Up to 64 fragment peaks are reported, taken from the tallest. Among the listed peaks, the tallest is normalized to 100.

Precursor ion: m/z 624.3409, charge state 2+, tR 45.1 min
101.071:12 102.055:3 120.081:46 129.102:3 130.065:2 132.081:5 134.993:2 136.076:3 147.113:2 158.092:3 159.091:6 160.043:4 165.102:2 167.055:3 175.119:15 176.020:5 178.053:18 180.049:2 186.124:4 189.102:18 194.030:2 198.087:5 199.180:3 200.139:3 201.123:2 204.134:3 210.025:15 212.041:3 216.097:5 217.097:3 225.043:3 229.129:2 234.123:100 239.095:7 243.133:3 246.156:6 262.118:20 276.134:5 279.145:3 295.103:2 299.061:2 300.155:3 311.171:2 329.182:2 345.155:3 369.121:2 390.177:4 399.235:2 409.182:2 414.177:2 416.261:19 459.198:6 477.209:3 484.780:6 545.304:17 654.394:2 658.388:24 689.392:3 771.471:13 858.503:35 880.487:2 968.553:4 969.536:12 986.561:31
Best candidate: [+57.0215]-GFQSLLEGLAR [medium, 65%]; or something else [very low, 35%]
Precursor neutral mass: 1246.667 Da
Ion assignments: imm. Q 101.071; imm. E 102.055; imm. F 120.081; y1-NH3+ 158.092; y1+ 175.119; internal QS-H2O 198.087; internal SL 201.123; internal QS 216.097; y2-NH3+ 229.129; a2+ 234.123; internal LE 243.133; y2+ 246.156; b2+ 262.118; internal FQ 276.134; internal LEG 300.155; internal QSL-H2O 311.171; internal QSL 329.182; b3+ 390.177; y4-NH3+ 399.235; y4+ 416.261; b4-H2O+ 459.198; b4+ 477.209; y9-H2O++ 484.780; y5+ 545.304; y6+ 658.388; y7+ 771.471; y8+ 858.503; y9-H2O+ 968.553; y9-NH3+ 969.536; y9+ 986.561

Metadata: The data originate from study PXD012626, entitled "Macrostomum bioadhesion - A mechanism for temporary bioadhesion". The sample under study is from Macrostomum lignano. Conditions of this sample: strain: DV1; material: adhesive footprints. The digesting enzyme was trypsin. MS2 spectra: HCD, acquired on Q Exactive.